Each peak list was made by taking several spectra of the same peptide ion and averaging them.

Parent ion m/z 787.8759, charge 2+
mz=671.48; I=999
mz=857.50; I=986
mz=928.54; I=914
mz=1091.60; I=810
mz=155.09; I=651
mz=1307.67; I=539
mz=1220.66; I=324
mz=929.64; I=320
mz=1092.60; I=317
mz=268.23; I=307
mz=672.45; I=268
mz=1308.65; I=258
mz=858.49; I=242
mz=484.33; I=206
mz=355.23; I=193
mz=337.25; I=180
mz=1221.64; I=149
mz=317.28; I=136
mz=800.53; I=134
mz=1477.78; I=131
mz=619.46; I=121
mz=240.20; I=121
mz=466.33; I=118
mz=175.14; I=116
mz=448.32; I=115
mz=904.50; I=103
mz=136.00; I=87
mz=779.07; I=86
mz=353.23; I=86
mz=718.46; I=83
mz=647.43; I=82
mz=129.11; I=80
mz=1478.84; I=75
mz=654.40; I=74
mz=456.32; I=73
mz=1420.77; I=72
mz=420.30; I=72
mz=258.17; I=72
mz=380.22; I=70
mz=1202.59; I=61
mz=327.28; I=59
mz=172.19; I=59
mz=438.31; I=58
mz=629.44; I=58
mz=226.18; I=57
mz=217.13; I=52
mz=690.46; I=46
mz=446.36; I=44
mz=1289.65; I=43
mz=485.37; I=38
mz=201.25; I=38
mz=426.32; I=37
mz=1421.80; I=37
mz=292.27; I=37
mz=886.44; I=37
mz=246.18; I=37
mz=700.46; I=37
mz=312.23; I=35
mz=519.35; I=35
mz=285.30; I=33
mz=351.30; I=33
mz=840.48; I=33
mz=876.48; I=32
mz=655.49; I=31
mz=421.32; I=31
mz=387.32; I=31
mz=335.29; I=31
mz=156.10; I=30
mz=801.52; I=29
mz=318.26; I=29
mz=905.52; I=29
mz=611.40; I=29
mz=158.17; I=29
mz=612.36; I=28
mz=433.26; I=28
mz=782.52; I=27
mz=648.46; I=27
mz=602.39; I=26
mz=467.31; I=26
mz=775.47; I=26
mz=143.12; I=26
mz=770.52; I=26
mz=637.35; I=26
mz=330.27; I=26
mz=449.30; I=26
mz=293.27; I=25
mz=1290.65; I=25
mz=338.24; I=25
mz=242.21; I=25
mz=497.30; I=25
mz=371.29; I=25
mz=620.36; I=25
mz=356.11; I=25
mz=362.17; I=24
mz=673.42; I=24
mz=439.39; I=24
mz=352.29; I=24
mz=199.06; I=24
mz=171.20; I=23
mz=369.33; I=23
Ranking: {"PGLSEYAGEPQEAAR": 0.99}
Modified residues: none
Monoisotopic mass: 1573.7372 Da
Share of listed intensity explained: 84%
Cleavages seen: 13 of 14
Peak labels:
136.00  Imm-Y
155.09  b2
158.17  y1-NH3
175.14  y1
240.20  a3
246.18  y2
268.23  b3
317.28  y3
327.28  a4
337.25  b4-H2O
355.23  b4
356.11  b4 13C
446.36  y4
456.32  a5
466.33  b5-H2O
484.33  b5
485.37  b5 13C
619.46  a6
629.44  b6-H2O
647.43  b6
648.46  b6 13C
671.48  y6
672.45  y6 13C
690.46  a7
700.46  b7-H2O
718.46  b7
775.47  b8
779.07  p-H2O^2
782.52  y7-H2O
800.53  y7
801.52  y7 13C
840.48  y8-NH3
857.50  y8
858.49  y8 13C
876.48  a9
886.44  b9-H2O
904.50  b9
905.52  b9 13C
928.54  y9
929.64  y9 13C
1091.60  y10
1092.60  y10 13C
1202.59  y11-H2O
1220.66  y11
1221.64  y11 13C
1289.65  y12-H2O
1307.67  y12
1308.65  y12 13C
1420.77  y13
1421.80  y13 13C
1477.78  y14
1478.84  y14 13C

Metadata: The sample material stems from Zea mays. Method used for fragmentation: HCD. Fragment m/z values are accurate only to about 0.5.